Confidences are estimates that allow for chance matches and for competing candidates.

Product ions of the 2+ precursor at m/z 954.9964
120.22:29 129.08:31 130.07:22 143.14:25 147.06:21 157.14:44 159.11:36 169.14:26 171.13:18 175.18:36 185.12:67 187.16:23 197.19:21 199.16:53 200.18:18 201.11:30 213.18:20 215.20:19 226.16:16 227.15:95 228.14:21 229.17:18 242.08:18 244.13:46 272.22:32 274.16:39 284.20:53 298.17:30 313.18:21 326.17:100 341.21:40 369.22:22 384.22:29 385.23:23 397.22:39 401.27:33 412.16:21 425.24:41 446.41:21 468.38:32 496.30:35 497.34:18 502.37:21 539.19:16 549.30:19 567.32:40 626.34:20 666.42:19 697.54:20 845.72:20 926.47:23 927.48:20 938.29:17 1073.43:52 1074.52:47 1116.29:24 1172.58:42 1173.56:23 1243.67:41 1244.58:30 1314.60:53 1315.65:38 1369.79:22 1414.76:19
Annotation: y11 = 1314.60 | y8 = 1073.43 | y1-H2O = 157.14 | y9 = 1172.58 | y10 = 1243.67 | a6 = 567.32 | b4 = 397.22 | y11 13C = 1315.65 | y1 = 175.18 | b5 = 496.30 | y3 = 401.27 | y10 13C = 1244.58 | immonium F = 120.22 | y3-NH3 = 384.22 | a2 = 143.14 | y9 13C = 1173.56 | y7 = 926.47 | a4 = 369.22 | y4 = 502.37 | b7 = 666.42 | b2 = 171.13
Putative peptide: VAPEVVAAVFYNFTPER
Match confidence: 0.99
Mods: none | Formula: C90H133N21O25 | Matched intensity: 34% | Backbone bonds with an ion: 11 of 16 | Taxon: Mycolicibacterium smegmatis | Residues the ladder does not order: V1-A2, P3-E4, Y11-F13, P15-E16

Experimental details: Species: Mycolicibacterium smegmatis. The sample: material: whole cells; medium: Middlebrook 7H9; time: mid-exponential phase (OD600 0.8); genotype: wild type. The protein sample was treated with trypsin for digestion. The peptides were measured on Orbitrap Fusion. Expect fragment mass errors of up to 0.5 m/z.